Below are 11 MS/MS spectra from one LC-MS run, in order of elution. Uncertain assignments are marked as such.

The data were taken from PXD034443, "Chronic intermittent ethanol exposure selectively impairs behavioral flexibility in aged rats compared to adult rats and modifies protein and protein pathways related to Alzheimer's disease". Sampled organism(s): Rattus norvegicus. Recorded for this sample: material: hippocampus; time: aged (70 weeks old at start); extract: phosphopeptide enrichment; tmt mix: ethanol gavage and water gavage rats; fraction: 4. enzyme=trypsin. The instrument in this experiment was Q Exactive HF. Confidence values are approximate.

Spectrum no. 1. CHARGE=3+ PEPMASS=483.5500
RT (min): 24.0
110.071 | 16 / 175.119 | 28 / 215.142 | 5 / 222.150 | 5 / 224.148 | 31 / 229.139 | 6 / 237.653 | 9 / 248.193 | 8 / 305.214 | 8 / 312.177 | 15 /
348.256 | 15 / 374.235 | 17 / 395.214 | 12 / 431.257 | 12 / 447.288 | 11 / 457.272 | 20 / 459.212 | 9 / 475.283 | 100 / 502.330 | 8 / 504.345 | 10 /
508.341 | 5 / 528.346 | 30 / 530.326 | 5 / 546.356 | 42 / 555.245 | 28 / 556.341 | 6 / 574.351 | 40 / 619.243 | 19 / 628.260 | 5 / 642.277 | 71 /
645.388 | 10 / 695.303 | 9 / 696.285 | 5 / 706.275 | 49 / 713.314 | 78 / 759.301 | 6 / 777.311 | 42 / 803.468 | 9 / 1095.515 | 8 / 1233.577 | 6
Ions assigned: 110.071: immonium H | 175.119: y1+ | 305.214: intact tag | 312.177: y2+ | 395.214: y3-CH4SO+ | 459.212: y3+ | 475.283: b2-H3PO4+ | 555.245: b2-H2O+ | 574.351: b3-H3PO4+ | 619.243: y4+ | 642.277: y5-CH4SO+ | 645.388: b4-H3PO4+ | 706.275: y5+ | 713.314: y6-CH4SO+ | 759.301: y6-H2O+ | 777.311: y6+
Suggested sequence: (+304.21)-S(+79.97)TVASC(+57.02)M(+15.99)HR (90%) / (+304.21)-ST(+79.97)VASC(+57.02)M(+15.99)HR (10%)
The site of the modification is ambiguous.
Chemical formula: C48[13C]7H95N16[15N]2O21PS2
Order taken from the database: S1-V3

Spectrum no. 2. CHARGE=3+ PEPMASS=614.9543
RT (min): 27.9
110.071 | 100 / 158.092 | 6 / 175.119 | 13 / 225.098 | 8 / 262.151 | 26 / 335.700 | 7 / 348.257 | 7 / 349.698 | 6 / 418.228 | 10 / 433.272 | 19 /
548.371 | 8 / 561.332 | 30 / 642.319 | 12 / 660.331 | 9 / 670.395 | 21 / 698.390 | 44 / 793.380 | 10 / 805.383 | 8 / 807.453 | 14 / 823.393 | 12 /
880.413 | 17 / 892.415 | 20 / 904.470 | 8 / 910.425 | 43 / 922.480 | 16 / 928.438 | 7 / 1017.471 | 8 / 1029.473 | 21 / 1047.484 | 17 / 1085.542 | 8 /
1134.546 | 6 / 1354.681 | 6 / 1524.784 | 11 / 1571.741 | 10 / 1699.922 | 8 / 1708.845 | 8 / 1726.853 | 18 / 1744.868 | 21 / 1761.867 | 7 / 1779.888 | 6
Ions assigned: 110.071: immonium H | 158.092: y1-NH3+ | 175.119: y1+ | 225.098: internal HS | 262.151: y2+ | 349.698: b3++ | 418.228: b4++ | 433.272: b1+ | 561.332: b2+ | 660.331: y6-H3PO4+ | 670.395: a3+ | 698.390: b3+ | 823.393: y7-H3PO4+ | 904.470: b5-H2O+ | 910.425: y8-H3PO4+ | 922.480: b5+ | 1047.484: y9-H3PO4+ | 1085.542: b6+ | 1354.681: b9-H3PO4+
Suggested sequence: (+304.21)-QQHHSYS(+79.97)SLESR (55%) / (+304.21)-QQHHSYSS(+79.97)LESR (40%)
The site of the modification is ambiguous.

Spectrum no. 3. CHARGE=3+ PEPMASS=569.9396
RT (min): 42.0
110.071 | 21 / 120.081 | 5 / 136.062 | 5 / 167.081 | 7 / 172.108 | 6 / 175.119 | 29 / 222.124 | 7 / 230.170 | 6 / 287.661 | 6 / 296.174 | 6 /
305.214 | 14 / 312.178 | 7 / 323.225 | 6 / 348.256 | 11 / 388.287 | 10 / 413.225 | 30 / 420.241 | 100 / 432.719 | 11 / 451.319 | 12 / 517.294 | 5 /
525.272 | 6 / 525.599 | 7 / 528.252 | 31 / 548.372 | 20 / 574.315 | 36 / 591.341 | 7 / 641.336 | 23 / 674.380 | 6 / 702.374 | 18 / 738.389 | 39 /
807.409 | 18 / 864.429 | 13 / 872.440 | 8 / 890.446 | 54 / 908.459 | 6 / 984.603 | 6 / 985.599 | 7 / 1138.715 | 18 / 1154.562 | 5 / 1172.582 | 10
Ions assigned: 110.071: immonium H | 175.119: y1+ | 305.214: intact tag | 312.178: y2+ | 413.225: y3+ | 420.241: b1+ | 517.294: b2+ | 528.252: y4+ | 574.315: b3+ | 641.336: y5+ | 674.380: a4+ | 702.374: b4+ | 738.389: y6+ | 807.409: y7-H3PO4+ | 872.440: b6-H3PO4+ | 908.459: y8-H3PO4+
Suggested sequence: (+304.21)-DPGQTS(+79.97)PLDTHR (98%)
Chemical formula: C62[13C]7H112N19[15N]2O27P
Order taken from the database: T5-S6

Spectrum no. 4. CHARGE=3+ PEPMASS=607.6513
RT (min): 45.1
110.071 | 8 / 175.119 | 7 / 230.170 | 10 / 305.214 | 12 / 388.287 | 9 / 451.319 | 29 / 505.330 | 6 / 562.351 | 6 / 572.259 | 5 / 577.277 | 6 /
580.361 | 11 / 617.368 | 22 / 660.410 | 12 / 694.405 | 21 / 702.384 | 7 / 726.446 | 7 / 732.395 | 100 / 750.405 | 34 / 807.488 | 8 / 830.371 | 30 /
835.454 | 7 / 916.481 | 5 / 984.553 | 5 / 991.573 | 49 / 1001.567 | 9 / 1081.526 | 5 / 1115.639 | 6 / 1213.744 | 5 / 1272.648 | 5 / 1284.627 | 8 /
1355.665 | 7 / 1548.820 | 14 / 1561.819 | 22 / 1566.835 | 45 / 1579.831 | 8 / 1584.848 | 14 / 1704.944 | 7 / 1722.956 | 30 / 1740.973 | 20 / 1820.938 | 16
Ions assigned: 305.214: intact tag | 451.319: y1+ | 562.351: y2-H2O+ | 580.361: y2+ | 617.368: b3-H3PO4+ | 694.405: y3+ | 732.395: b4-H3PO4+ | 807.488: y4+ | 830.371: b4+ | 916.481: b6-H3PO4+ | 991.573: y6+ | 1272.648: b9-H3PO4+ | 1820.938: precursor+
Suggested sequence: (+304.21)-RS(+79.97)SDPSLNEK(+304.21) (55%) / (+304.21)-RSS(+79.97)DPSLNEK(+304.21) (40%)
The site of the modification is ambiguous.

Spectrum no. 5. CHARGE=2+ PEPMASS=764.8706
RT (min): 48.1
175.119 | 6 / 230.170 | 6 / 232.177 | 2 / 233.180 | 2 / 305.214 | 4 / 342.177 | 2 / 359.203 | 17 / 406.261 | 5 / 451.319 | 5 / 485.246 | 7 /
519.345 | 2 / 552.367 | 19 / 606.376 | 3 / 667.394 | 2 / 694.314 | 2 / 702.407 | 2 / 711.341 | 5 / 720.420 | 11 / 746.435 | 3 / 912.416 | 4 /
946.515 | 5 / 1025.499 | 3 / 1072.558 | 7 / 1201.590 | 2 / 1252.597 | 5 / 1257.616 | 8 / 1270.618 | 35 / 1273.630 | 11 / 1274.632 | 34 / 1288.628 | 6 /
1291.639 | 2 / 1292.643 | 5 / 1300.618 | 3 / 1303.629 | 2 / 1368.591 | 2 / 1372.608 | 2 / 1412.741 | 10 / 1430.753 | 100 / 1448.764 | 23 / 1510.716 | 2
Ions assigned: 175.119: y1+ | 305.214: intact tag | 342.177: y3-NH3+ | 359.203: y3+ | 406.261: b1+ | 485.246: y5-H3PO4+ | 519.345: b2+ | 606.376: b3+ | 702.407: b4-H2O+ | 711.341: y7-H3PO4+ | 720.420: b4+ | 912.416: y9-H3PO4+ | 946.515: b6+ | 1025.499: y10-H3PO4+ | 1072.558: b8-H3PO4+
Suggested sequence: (+304.21)-TISNPEGS(+79.97)PSR (99%)
Chemical formula: C54[13C]7H103N16[15N]2O25P
Order taken from the database: P5-E6, G7-S8, P9-S10

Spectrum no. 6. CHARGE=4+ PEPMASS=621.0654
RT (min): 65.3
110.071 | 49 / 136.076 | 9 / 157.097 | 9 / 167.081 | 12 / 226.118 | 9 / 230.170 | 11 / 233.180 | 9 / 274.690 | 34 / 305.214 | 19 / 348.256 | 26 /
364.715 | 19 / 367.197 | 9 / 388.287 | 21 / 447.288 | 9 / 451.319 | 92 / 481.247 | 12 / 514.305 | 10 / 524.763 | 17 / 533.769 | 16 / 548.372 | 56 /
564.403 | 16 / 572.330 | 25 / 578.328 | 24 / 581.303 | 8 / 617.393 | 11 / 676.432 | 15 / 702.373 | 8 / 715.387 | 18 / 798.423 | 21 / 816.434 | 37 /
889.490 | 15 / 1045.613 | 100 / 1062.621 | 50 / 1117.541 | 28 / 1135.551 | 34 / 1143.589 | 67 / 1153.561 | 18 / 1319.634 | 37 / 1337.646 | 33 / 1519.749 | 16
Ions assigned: 110.071: immonium H | 136.076: immonium Y | 274.690: y2++ | 305.214: intact tag | 348.256: a1+ | 447.288: b2+ | 451.319: y1+ | 481.247: b6-H2O++ | 524.763: b7-H2O++ | 533.769: b7++ | 548.372: y2+ | 578.328: b3+ | 617.393: y3-H3PO4+ | 715.387: b4+ | 798.423: b5-H2O+ | 816.434: b5+ | 1135.551: b8-H2O+ | 1153.561: b8+ | 1319.634: b10-H2O+ | 1337.646: b10+ | 1519.749: b12-H2O+
Suggested sequence: (+304.21)-AAMHTYSSPSISTQS(+79.97)PK(+304.21) (90%) / (+304.21)-AAMHTYSSPSIS(+79.97)TQSPK(+304.21) (5%)
The site of the modification is ambiguous.
Chemical formula: C92[13C]14H172N23[15N]4O36PS
Order taken from the database: A1-A2, Y6-S7, P9-S10, I11-S15

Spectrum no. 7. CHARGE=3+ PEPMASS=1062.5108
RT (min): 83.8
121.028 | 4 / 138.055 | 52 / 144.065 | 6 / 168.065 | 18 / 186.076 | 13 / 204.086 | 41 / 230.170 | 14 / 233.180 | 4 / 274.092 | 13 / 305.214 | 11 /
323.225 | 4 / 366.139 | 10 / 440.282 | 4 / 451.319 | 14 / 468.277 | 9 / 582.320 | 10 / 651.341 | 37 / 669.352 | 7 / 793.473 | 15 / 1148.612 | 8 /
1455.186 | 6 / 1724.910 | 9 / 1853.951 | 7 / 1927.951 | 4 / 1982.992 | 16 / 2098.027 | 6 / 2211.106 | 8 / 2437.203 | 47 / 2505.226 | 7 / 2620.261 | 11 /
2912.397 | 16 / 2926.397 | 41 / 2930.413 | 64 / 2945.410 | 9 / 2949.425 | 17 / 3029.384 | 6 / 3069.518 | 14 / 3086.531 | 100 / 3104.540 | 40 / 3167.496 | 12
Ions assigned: 305.214: intact tag | 440.282: a1+ | 451.319: y1+ | 468.277: b1+ | 582.320: b2+ | 651.341: b3-H3PO4+ | 793.473: y5+ | 1148.612: y8+ | 1724.910: y13+ | 1853.951: y14+ | 1982.992: y15+ | 2098.027: y16+ | 2211.106: y17+ | 2437.203: y19+ | 2620.261: y21-H3PO4+
Suggested sequence: (+304.21)-YNS(+79.97)PELDEEGYSIRPEEPGSTK(+304.21) (99%)
Chemical formula: C123[13C]14H212N29[15N]4O51P
Order taken from the database: P4-E5, G10-R14, P15-E17, P18-T21

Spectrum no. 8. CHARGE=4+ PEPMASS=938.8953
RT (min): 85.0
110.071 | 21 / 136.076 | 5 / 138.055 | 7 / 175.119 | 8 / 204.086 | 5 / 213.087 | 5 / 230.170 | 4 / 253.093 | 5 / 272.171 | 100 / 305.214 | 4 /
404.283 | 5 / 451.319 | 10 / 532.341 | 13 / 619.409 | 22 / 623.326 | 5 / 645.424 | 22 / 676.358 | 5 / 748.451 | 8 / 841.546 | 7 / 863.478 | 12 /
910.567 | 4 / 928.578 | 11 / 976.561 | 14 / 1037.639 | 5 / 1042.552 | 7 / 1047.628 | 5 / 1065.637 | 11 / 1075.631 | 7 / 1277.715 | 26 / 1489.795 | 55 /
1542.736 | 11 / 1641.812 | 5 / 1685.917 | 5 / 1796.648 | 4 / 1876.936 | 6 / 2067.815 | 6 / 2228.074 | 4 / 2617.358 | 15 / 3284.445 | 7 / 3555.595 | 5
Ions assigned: 110.071: immonium H | 136.076: immonium Y | 175.119: y1+ | 213.087: internal PD | 253.093: internal HD | 272.171: y2+ | 305.214: intact tag | 404.283: b1+ | 532.341: b2+ | 623.326: y5+ | 645.424: b3+ | 841.546: b5+ | 910.567: b6-H2O+ | 928.578: b6+ | 1037.639: a7+ | 1047.628: b7-H2O+ | 1065.637: b7+ | 1277.715: b9+ | 1489.795: b11+ | 1685.917: b13+ | 2228.074: b18-H3PO4+
Suggested sequence: (+304.21)-VQIPVSHPDPDPVS(+79.97)DNEDDS(+79.97)YDEDVHDPR (35%) / (+304.21)-VQIPVSHPDPDPVS(+79.97)DNEDDSY(+79.97)DEDVHDPR (35%) / (+304.21)-VQIPVSHPDPDPVSDNEDDS(+79.97)Y(+79.97)DEDVHDPR (15%)
The site of the modification is ambiguous.

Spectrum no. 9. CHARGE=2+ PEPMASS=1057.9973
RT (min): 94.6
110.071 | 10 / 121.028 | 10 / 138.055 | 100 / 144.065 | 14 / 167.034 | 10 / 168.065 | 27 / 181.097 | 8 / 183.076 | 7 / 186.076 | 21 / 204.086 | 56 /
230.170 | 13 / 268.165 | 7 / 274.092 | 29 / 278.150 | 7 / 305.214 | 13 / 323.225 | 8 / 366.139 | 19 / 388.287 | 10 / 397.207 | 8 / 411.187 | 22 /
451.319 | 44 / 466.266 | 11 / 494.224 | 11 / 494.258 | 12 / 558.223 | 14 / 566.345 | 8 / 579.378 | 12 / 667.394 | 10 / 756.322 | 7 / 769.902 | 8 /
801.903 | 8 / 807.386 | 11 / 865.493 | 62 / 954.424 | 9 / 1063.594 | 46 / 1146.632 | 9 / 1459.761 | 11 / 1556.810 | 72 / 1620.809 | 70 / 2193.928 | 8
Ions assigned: 183.076: b2-H3PO4+ | 305.214: intact tag | 366.139: a3+ | 397.207: b4-H3PO4+ | 411.187: internal PPTD | 451.319: y1+ | 494.258: b5-H3PO4+ | 558.223: internal PPTDM(+15.99) | 566.345: y2+ | 667.394: y3+ | 801.903: y12-H2O++ | 807.386: b8-H3PO4+ | 865.493: y5+ | 954.424: b9-H3PO4+ | 1063.594: y7+ | 1146.632: y8-CH4SO+ | 1459.761: y11-CH4SO+ | 1556.810: y12-CH4SO+ | 1620.809: y12+
Suggested sequence: (+42.01)-S(+79.97)ALTPPTDM(+15.99)PTPTTDK(+304.21) (55%) / (+42.01)-SALT(+79.97)PPTDM(+15.99)PTPTTDK(+304.21) (40%)
The site of the modification is ambiguous.

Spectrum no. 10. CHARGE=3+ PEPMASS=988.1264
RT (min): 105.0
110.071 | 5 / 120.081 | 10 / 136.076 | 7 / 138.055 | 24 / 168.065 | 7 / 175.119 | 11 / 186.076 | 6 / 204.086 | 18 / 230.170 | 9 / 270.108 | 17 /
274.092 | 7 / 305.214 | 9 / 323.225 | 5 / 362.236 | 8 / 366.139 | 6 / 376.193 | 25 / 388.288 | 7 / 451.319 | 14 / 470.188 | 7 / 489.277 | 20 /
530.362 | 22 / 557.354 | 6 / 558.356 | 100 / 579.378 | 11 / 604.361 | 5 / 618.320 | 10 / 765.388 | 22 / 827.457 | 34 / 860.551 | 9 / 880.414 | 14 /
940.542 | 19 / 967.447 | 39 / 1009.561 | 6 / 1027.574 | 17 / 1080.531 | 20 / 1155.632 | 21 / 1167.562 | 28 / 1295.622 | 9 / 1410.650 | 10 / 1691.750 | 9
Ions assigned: 120.081: immonium F | 175.119: y1+ | 270.108: internal PGD | 305.214: intact tag | 362.236: b1+ | 376.193: y3+ | 489.277: y4+ | 530.362: a3+ | 558.356: b3+ | 618.320: y5+ | 765.388: y6+ | 827.457: b6+ | 880.414: y7+ | 940.542: b7+ | 967.447: y8+ | 1009.561: b8-H2O+ | 1027.574: b8+ | 1080.531: y9+ | 1155.632: b9+ | 1167.562: y10+ | 1295.622: y11+ | 1410.650: y12+
Suggested sequence: (+304.21)-GPVPGDLSQTS(+79.97)EDQSLSDFEISNR (70%) / (+304.21)-GPVPGDLSQT(+79.97)SEDQSLSDFEISNR (25%)
The site of the modification is ambiguous.

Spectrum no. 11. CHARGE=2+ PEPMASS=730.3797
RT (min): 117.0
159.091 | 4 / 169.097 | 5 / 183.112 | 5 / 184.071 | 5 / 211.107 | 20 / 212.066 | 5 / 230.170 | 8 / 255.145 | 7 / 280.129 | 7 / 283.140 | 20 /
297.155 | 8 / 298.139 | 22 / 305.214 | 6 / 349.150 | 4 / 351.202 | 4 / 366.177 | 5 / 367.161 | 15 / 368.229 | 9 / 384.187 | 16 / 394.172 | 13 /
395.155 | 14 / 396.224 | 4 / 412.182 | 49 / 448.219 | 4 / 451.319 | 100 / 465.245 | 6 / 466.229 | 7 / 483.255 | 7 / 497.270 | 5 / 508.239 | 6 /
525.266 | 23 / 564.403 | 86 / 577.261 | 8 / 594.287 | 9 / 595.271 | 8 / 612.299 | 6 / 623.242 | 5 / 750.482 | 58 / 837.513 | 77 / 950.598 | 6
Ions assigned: 159.091: immonium W | 211.107: b2-H3PO4+ | 298.139: b3-H3PO4+ | 305.214: intact tag | 412.182: b4-H3PO4+ | 451.319: y1+ | 525.266: b5-H3PO4+ | 564.403: y2+ | 612.299: b6-H3PO4+ | 623.242: b5+ | 750.482: y3+ | 837.513: y4+ | 950.598: y5+
Suggested sequence: (+42.01)-S(+79.97)VSNLSWLK(+304.21) (50%) / (+42.01)-SVS(+79.97)NLSWLK(+304.21) (50%)
The site of the modification is ambiguous.